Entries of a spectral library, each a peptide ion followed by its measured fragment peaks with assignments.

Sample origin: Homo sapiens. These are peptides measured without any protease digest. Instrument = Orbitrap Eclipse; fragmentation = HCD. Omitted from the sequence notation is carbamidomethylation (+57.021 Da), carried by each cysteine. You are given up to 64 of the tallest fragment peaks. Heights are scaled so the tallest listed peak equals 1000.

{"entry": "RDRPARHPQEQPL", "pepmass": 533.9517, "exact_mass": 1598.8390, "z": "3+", "x": [181.538,181.578,214.622,226.118,229.155,272.135,329.519,339.203,355.159,355.708,357.203,362.873,363.208,366.531,366.861,368.206,372.201,376.719,405.887,409.547,415.220,420.895,422.738,428.234,431.249,436.736,442.903,445.244,448.575,452.231,457.905,463.917,483.224,490.256,496.259,527.948,528.282,549.294,557.803,579.303,587.314,592.802,599.811,601.322,605.801,606.316,608.322,613.324,613.812,622.326,630.842,651.343,655.836,656.336,656.837,663.842,669.325,672.358,672.870,677.839,686.353,735.398,770.897,1172.619], "i": [97,74,84,136,1000,263,90,83,90,150,88,85,121,71,68,105,141,131,175,120,376,82,178,79,55,297,59,107,329,210,608,61,71,227,275,64,406,144,98,64,74,67,147,128,68,71,91,71,345,376,113,59,71,88,89,242,61,138,98,549,392,78,124,70], "assignment": ["","","b3 2+","internal-PQ","y2","b2","","y3-H2O","internal-PQE","","","","","","","b6-NH3 2+","","b6 2+","","","","","","b3","","b7-NH3 2+","","b7 2+","","","","","","","","prec-H2O 3+","prec-NH3 3+","b9-NH3 2+","b9 2+","b5-NH3","","","","","","","","b10-H2O 2+","b10-NH3 2+","b10 2+","","","","","","","","","","b11-NH3 2+","b11 2+","b6-NH3","","y10"]}
Est. probability: 0.99

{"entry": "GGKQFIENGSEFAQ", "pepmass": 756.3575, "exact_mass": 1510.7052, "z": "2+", "x": [120.079,129.101,130.048,133.042,147.075,169.132,173.128,181.549,184.058,186.124,191.118,197.127,201.086,205.099,210.024,218.112,222.123,233.164,243.143,248.140,249.121,259.107,268.165,276.133,277.127,353.192,354.179,357.164,365.179,370.142,371.205,372.194,389.191,390.208,418.188,431.170,435.642,481.178,492.227,501.238,518.270,594.261,603.354,614.329,625.281,630.273,631.344,742.377,760.386,815.349,853.374,934.433,935.405,962.401,994.468,1031.434,1094.449,1095.438,1122.451,1130.507,1147.534,1294.628,1295.560,1365.645], "i": [687,264,663,58,1000,175,117,129,53,69,90,96,173,57,100,608,59,50,101,62,61,74,81,66,52,120,74,63,136,70,170,90,96,97,52,48,53,56,55,99,197,55,63,97,54,109,242,64,121,106,64,87,68,87,58,130,144,61,188,90,215,104,97,128], "assignment": ["imm F","","y1-NH3","","y1","","","","","internal-GK","","","y2-NH3","","","y2","","","b3","internal-QF-CO","","","","internal-QF","","b4-H2O","b4-NH3","","y3","","b4","b7-NH3 2+","","","","","","","","b5-NH3","b5","","a6","b6-NH3","","","b6","b7-H2O","b7","","","","","","","","","","","b11-NH3","b11","b12","","b13"]}
Est. probability: 0.99

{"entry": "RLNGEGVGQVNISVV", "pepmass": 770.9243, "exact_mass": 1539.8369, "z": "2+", "x": [129.102,136.075,159.112,173.128,181.549,183.114,186.086,187.107,200.138,214.118,217.155,228.134,280.125,282.180,297.156,315.169,392.209,396.225,456.237,505.776,554.283,562.797,570.302,599.304,605.325,611.322,619.337,620.329,627.320,644.835,645.337,645.830,653.845,662.844,672.361,681.360,698.389,699.383,709.380,721.341,726.386,755.409,764.378,764.711,783.410,802.384,866.433,883.464,894.443,911.466,965.485,982.537,1010.535,1012.511,1079.539,1096.571,1107.561,1124.574,1209.658,1210.679,1237.647,1296.699,1306.684,1324.679], "i": [149,82,250,109,107,61,174,196,146,135,111,153,60,62,210,71,64,108,171,209,91,177,190,63,69,66,360,86,242,68,219,61,193,98,209,140,238,81,96,85,694,66,82,95,228,65,62,207,89,1000,66,407,661,67,70,94,83,667,303,130,252,63,262,161], "assignment": ["","","internal-SV-CO","","","","internal-GQ","internal-SV","internal-LN-CO","internal-VN","y2","internal-LN","","","","","b8 2+","","b9 2+","b10 2+","b11-NH3 2+","b11 2+","b5","","","","b12 2+","","b6","","","","b13-H2O 2+","b13 2+","","","a7","","","","b7","a8","","","b8","","","","b9-NH3","b9","","a10","b10","","","","b11-NH3","b11","","","b12","a13","b13-H2O","b13"]}
Est. probability: 0.99